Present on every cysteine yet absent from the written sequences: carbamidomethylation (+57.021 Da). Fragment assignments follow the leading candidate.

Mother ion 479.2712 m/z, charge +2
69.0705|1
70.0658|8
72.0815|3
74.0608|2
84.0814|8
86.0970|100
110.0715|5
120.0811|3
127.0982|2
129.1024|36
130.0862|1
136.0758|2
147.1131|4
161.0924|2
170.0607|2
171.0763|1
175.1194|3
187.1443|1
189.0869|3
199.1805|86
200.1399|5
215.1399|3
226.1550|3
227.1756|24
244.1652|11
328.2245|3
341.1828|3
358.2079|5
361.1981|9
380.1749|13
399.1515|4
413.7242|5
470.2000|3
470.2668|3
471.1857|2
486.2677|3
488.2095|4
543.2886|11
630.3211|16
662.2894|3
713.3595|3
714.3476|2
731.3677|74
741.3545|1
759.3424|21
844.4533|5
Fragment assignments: y1 at 147.1131, y2 at 244.1652, y3 at 358.2079, y5 at 486.2677, y6 at 543.2886, y7 at 630.3211, y8 at 731.3677, y9 at 844.4533, b2 at 227.1756, b3 at 328.2245, y1-H2O at 129.1024, y1-NH3 at 130.0862, y2-H2O at 226.1550, y3-NH3 at 341.1828, y8-H2O at 713.3595, y8-NH3 at 714.3476, y9-H2O^2+ at 413.7242, a2 at 199.1805, precursor-H2O^2+ at 470.2668, internal-TS-CO at 161.0924, internal-TS-H2O at 171.0763, internal-IT-CO at 187.1443, internal-TS at 189.0869, internal-IT at 215.1399, imm(P) at 70.0658, imm(T) at 74.0608, imm(K-NH3) at 84.0814, imm(L/I) at 86.0970
Suggested sequence: IITSGGANPK, 99%
Mods: none
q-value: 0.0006
Observed mass: 956.528 Da
Order not shown by the fragments: G6-A7

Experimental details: Origin (species): Methylocystis hydrogenophila. Sample details: strain: SC2; material: cells. Cleaved with trypsin. MS used: Q Exactive.